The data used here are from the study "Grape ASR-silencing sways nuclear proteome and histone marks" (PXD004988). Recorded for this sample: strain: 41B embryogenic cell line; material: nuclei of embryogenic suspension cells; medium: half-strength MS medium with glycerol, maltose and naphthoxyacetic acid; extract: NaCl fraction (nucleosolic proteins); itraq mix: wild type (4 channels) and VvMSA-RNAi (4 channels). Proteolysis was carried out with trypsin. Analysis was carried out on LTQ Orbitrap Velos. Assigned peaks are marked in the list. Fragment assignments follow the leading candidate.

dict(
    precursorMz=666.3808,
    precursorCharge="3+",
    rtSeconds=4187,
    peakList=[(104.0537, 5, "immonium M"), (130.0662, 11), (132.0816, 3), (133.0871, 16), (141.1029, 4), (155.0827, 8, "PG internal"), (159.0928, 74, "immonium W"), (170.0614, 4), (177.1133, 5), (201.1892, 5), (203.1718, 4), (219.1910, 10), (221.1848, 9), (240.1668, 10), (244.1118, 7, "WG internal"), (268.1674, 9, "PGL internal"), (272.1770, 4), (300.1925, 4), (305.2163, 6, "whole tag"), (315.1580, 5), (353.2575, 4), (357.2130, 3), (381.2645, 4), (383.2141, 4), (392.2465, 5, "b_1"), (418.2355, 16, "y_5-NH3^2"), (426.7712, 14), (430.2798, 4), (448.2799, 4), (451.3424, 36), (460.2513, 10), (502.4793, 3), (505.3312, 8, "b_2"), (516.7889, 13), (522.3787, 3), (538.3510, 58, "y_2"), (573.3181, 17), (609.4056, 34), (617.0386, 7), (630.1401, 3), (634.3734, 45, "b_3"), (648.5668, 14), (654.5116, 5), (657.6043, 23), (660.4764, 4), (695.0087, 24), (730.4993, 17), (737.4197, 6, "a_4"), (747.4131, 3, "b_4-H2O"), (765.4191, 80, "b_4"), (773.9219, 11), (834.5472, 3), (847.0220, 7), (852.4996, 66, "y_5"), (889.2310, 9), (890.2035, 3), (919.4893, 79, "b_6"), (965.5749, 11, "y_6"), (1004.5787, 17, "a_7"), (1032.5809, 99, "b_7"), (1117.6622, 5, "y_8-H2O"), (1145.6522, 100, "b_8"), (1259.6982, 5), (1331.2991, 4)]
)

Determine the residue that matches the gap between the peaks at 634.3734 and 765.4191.
Observed 131.0457, residue mass 131.0405, matched to methionine (M).

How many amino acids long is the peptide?
Peptide length = 13 residues.

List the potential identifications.
1. [iTRAQ8plex]-SIEMPGLLWGASK[iTRAQ8plex] 0.99

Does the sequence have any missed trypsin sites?
Missed cleavages: none.

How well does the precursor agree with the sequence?
Against the calculated m/z of 666.3832, the error is -3.6 ppm.